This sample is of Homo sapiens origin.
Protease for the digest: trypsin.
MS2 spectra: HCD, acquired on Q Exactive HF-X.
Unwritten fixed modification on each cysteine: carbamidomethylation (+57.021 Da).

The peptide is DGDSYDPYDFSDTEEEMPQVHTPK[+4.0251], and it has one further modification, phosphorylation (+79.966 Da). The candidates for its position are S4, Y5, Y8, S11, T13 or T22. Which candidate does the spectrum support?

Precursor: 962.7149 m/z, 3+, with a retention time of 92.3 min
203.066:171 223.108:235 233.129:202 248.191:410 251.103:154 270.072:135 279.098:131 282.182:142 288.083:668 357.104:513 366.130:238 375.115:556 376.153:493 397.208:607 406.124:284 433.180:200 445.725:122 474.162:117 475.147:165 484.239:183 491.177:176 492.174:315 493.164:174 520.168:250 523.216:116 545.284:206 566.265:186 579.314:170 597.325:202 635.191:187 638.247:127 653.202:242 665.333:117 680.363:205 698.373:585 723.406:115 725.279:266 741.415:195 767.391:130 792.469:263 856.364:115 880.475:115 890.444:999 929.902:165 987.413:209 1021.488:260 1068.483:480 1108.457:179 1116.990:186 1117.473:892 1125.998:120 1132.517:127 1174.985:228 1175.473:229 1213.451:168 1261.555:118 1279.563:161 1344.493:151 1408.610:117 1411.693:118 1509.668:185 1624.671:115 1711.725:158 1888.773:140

Answer: T22 (DGDSYDPYDFSDTEEEMPQVHT[+79.9663]PK[+4.0251]). Evidence: y4 at 566.265, y7 at 890.444 and y8 at 1021.488. Fits T22. Does not fit T13. A modification at T22 accounts for y4 at 566.265, y7 at 890.444 and y8 at 1021.488, whereas one at S11 does not. y7 at 890.444, y16^2 at 987.413 and y8 at 1021.488 can be matched with the modification on T22, but not with it on Y8.

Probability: 0.99
Peaks accounted for:
y2 248.191
y4 566.265
y5 665.333
y7 890.444
y7^2 445.725
y8 1021.488
y10 1279.563
y11 1408.610
y12 1509.668
y13 1624.671
y14 1711.725
y14^2 856.364
y15^2 929.902
y16^2 987.413
y18^2 1117.473
y19^2 1174.985
b3 288.083
b4 375.115
b6 653.202
y7-98 792.469
y9-18 1132.517
y10-18 1261.555
y12-98 1411.693
y18-98^2 1068.483
y18-18^2 1108.457
y19-98^2 1125.998
b3-18 270.072
b4-18 357.104
b5-18 520.168
b6-18 635.191
internal-DS 203.066
internal-SY-28 223.108
internal-SY 251.103
internal-YD 279.098
internal-DSY 366.130
internal-YDP 376.153
internal-DPYD 491.177
internal-PYDF 523.216
internal-PYDFSD 725.279